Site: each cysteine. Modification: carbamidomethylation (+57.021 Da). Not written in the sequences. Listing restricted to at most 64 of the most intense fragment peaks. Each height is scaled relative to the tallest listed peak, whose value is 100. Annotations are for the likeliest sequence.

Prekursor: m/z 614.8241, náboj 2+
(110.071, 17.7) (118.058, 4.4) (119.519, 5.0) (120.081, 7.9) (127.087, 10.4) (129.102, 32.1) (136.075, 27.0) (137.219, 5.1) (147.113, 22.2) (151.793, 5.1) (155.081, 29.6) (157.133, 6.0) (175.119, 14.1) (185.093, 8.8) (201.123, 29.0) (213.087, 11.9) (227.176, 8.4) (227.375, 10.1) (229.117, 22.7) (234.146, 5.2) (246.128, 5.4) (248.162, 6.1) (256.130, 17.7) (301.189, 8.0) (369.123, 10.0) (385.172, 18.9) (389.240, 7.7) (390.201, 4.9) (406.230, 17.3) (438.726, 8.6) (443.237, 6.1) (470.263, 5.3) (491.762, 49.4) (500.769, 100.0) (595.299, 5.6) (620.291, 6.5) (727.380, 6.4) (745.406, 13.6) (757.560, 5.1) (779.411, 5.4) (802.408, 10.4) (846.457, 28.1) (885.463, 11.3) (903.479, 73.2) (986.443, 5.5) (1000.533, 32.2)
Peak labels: y1 (147.11); y2 (248.16); y4 (406.23); y7 (745.41); y8 (846.46); y9 (903.48); y10 (1000.53); y10^2 (500.77); b2 (229.12); y1-H2O (129.10); y9-H2O (885.46); y9-H2O^2 (443.24); y10-H2O^2 (491.76); a2 (201.12); internal PG-CO (127.09); internal PG (155.08); internal DP-CO (185.09); internal DP (213.09); internal PGT (256.13); internal PGTE (385.17); internal PLGTT (470.26)
First choice: LDPGTEPLGTTK
Confidence: 0.99
Modifications: none | Error: -0.8 ppm | Cleavages seen: 7 of 11 | Protein: Testis-expressed protein 264 (TEX264, Q9Y6I9) | Neutral mass: 1227.634 Da

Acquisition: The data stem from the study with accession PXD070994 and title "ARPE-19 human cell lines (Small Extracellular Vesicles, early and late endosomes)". Source species: Homo sapiens. The enzyme used for digestion was trypsin. MS/MS acquired on Q Exactive HF.